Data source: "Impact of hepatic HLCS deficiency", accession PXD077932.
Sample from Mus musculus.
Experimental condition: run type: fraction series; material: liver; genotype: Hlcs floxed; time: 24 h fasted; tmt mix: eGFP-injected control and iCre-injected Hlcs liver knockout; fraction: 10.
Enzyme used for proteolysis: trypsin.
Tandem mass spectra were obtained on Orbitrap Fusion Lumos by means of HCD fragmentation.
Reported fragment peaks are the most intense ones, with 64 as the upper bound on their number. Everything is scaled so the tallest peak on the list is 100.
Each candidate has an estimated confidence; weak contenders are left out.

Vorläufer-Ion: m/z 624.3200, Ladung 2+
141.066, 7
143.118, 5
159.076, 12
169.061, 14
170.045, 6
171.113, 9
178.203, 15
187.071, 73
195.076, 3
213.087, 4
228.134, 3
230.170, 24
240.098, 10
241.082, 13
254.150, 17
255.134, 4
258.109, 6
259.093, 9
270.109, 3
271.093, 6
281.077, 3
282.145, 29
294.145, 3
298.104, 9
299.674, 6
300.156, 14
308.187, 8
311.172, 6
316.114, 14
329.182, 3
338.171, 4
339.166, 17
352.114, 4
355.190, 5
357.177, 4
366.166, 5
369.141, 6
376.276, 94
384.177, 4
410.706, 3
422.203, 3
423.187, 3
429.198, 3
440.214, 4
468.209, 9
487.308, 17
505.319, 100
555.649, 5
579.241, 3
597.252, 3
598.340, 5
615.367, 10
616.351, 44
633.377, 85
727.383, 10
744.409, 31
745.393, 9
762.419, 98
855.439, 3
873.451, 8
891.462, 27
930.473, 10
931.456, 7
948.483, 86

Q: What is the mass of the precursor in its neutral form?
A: The m/z less the proton mass (1.00728), all multiplied by 2, is 1246.625 Da.

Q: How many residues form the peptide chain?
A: 9 residues in total.

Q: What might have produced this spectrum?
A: EGLGEEQEK(tmt)
Estimated probability: 99%

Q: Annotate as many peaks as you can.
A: y1 = 376.276; y2 = 505.319; y3 = 633.377; y4 = 762.419; y5 = 891.462; y6 = 948.483; b2 = 187.071; b3 = 300.156; b4 = 357.177; y2-H2O = 487.308; y3-H2O = 615.367; y3-NH3 = 616.351; y4-H2O = 744.409; y4-NH3 = 745.393; y5-H2O = 873.451; y6-H2O = 930.473; y6-NH3 = 931.456; b2-H2O = 169.061; b3-H2O = 282.145; b4-H2O = 339.166; b5-H2O = 468.209; b6-H2O = 597.252; a2 = 159.076; a4 = 329.182; int GL-CO = 143.118; int GL = 171.113; int GLG = 228.134; int EQ-H2O = 240.098; int EE-H2O = 241.082; int EQ = 258.109; int EE = 259.093; int GEE-H2O = 298.104; int GEE = 316.114; int LGEE = 429.198; tag ion = 230.170

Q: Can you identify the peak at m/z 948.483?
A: m/z 948.483: y6, the last 6 residues (GEEQEK), charge 1+.

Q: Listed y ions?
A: y1, y2, y3, y4, y5 and y6.